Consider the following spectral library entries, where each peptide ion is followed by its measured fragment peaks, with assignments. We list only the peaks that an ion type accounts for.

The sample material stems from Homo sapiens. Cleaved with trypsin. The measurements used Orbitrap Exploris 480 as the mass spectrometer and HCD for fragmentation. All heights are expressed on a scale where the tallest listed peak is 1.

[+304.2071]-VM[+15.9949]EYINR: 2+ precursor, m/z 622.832
112.087 <0.03> immonium R-NH3;
136.075 <0.10> immonium Y;
158.092 <0.04> y1-NH3;
175.119 <0.21> y1;
272.135 <0.06> y2-NH3;
305.214 <0.08> intact tag;
376.287 <0.25> a1;
404.282 <0.09> b1;
551.318 <0.02> b2;
565.308 <0.12> y4;
590.835 <1.00> prec-CH4SO(2+);
616.361 <0.09> b3-CH4SO;
676.340 <0.05> y5-H2O;
680.359 <0.07> b3;
694.351 <0.04> y5;
777.389 <0.08> y6-CH4SO;
779.424 <0.11> b4-CH4SO;
843.423 <0.05> b4;
892.508 <0.04> b5-CH4SO
Assignment confidence: 0.99

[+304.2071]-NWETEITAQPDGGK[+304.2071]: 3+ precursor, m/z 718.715
159.092 <0.11> immonium W;
305.214 <0.85> intact tag;
389.225 <0.24> y5(2+);
419.257 <0.15> b1;
451.319 <0.98> y1;
508.341 <0.19> y2;
565.363 <0.39> y3;
605.333 <0.14> b2;
680.388 <0.35> y4;
734.378 <0.53> b3;
777.441 <1.00> y5;
817.415 <0.22> b4-H2O;
835.426 <0.30> b4;
888.471 <0.14> y6-NH3;
964.469 <0.85> b5;
1077.547 <0.18> b6
Assignment confidence: 0.99